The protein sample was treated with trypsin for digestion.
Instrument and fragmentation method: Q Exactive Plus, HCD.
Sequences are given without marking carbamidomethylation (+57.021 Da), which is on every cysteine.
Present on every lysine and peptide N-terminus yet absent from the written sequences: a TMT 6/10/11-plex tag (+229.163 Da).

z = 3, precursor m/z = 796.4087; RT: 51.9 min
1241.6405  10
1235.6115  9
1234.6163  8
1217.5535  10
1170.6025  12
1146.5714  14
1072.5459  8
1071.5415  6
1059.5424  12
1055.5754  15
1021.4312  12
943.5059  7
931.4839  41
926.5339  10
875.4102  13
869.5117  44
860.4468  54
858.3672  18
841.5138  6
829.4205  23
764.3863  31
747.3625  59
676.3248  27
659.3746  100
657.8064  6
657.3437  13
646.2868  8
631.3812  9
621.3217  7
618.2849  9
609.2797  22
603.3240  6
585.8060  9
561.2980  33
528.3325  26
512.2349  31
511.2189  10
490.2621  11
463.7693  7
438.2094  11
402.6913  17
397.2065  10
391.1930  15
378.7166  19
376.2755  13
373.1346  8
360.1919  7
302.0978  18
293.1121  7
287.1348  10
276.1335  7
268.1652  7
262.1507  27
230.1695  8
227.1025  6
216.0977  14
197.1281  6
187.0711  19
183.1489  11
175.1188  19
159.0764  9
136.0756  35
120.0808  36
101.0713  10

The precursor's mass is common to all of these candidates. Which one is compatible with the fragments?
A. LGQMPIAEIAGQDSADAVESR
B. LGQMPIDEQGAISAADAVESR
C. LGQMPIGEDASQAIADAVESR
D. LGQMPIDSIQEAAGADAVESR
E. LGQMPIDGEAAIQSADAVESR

Best fit: C

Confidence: almost certain, 99%
Marked peaks:
immonium Q 101.0713
AS internal 159.0764
y1 175.1188
GE internal 187.0711
SQ internal 216.0977
intact tag 230.1695
y2 262.1507
PIG internal 268.1652
ASQ internal 287.1348
GED internal 302.0978
GEDA internal 373.1346
y3 391.1930
PIGE internal 397.2065
y4 490.2621
PIGED internal 512.2349
b3 528.3325
y5 561.2980
a4 631.3812
b4 659.3746
y6 676.3248
y7 747.3625
a6 841.5138
y8 860.4468
b6 869.5117
b7 926.5339
y9 931.4839
b8 1055.5754
y10 1059.5424
y11 1146.5714
b9 1170.6025
b10 1241.6405
Likely also present: SPQDM(ox)AFQYELPEWLER (3+), giving y4 603.3240, b4 657.3437, y6 829.4205, b6 875.4102, y8 1071.5415, y9 1234.6163